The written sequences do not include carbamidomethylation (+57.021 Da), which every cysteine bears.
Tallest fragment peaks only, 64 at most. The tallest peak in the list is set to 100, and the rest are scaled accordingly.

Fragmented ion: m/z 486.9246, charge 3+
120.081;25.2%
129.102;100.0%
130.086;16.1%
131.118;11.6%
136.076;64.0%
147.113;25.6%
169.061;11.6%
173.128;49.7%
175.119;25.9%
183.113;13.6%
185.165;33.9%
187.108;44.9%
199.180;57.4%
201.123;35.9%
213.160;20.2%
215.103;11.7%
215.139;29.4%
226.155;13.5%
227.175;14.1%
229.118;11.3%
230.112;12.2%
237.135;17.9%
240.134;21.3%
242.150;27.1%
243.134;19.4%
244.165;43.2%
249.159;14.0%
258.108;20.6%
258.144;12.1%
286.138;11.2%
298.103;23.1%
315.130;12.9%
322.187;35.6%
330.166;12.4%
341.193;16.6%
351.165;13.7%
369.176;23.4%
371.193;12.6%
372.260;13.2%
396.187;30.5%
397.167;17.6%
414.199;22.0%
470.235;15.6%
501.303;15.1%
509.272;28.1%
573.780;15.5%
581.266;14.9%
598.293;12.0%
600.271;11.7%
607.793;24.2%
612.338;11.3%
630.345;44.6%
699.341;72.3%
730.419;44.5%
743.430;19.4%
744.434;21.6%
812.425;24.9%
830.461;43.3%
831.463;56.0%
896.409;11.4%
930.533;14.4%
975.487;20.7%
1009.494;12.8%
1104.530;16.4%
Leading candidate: ILQEYITQEGHK, almost certain
Calculated monoisotopic mass: 1457.7514 Da; Error: +0.4 ppm; Bond coverage: 9 of 11; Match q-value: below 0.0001; Source protein: AP-1 complex subunit mu-1 (AP1M1, Q9BXS5); Taxon: Homo sapiens; Observed mass: 1457.752 Da
Peak labels: 129.102 is y1-H2O; 699.341 is y6; 136.076 is imm Y; 199.180 is a2; 147.113 is y1; 812.425 is y7; 607.793 is y10-H2O^2; 975.487 is y8; 341.193 is y3; 1104.530 is y9; 130.086 is y1-NH3; 470.235 is y4; 581.266 is y5-NH3; 227.175 is b2; 371.193 is int. LQE; 598.293 is y5
Likely co-fragmented peptide: QGEVIVSIEEKPK, 3+, precursor 485.94. Ions: 244.165 is y2; 315.130 is b3; 372.260 is y3; 414.199 is b4; 501.303 is y4; 630.345 is y5; 743.430 is y6; 830.461 is y7

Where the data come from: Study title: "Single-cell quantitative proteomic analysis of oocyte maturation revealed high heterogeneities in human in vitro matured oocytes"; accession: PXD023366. This one is from Homo sapiens. Experimental condition: material: oocyte (single cell); time: metaphase II; treatment: in vitro maturation. enzyme=trypsin. For these measurements the instrument was Q Exactive HF and fragmentation was done by HCD.